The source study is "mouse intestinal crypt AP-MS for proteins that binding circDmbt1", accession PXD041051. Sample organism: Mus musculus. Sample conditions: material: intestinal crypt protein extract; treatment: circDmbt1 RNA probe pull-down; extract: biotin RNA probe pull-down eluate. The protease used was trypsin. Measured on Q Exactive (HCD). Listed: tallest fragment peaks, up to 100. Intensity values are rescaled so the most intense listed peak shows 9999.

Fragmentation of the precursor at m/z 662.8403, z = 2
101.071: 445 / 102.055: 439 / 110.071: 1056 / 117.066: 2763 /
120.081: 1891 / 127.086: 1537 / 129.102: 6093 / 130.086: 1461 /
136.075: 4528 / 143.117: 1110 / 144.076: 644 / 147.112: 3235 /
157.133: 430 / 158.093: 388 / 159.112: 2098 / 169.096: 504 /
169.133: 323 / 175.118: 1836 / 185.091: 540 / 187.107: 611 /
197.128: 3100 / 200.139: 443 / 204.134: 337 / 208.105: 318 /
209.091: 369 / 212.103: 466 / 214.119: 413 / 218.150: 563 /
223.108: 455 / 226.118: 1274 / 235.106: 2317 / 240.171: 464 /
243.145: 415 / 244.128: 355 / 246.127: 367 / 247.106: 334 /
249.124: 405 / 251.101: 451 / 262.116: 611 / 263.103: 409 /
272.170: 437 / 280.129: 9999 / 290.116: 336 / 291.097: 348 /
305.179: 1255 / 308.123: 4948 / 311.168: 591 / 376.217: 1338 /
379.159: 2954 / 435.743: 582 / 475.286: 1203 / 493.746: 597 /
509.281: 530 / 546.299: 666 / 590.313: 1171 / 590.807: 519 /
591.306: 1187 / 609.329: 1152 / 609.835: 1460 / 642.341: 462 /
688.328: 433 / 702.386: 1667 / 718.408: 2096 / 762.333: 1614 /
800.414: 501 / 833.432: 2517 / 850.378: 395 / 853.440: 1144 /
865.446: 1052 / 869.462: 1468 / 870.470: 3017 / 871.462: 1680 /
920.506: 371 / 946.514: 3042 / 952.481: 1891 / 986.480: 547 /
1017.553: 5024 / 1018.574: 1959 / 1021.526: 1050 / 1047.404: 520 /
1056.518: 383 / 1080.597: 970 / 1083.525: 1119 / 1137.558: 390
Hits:
#1 [+57.0215]-SYALDKDVASAK [80%]
Observed mass: 1323.666 Da
Fragment ions:
  117.066 a(1)+
  129.102 y(1)-H2O+
  130.086 y(1)-NH3+
  136.075 Imm-Y
  147.112 y(1)+
  200.139 y(2)-H2O+
  218.150 y(2)+
  235.106 internal YA
  244.128 internal DK
  280.129 a(2)+
  290.116 b(2)-H2O+
  305.179 y(3)+
  308.123 b(2)+
  376.217 y(4)+
  379.159 b(3)+
  475.286 y(5)+
  509.281 y(10)++
  590.313 y(6)+
  590.807 y(11)++
  718.408 y(7)+
  833.432 y(8)+
  946.514 y(9)+
  1017.553 y(10)+